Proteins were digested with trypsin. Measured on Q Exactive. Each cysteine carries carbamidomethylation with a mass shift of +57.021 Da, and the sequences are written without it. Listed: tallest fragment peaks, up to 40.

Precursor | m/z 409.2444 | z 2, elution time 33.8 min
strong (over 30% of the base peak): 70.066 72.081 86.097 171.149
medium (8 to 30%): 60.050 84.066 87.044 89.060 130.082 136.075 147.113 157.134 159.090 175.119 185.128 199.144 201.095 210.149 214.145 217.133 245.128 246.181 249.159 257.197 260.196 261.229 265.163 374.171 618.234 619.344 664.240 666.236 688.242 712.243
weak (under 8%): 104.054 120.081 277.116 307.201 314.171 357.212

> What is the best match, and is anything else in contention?
  VVPFEVK | good, 85%

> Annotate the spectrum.
70.066: immonium P
72.081: immonium V
120.081: immonium F
147.113: y1
171.149: a2
199.144: b2
246.181: y2
357.212: y3-H2O
374.171: int PFE
619.344: y5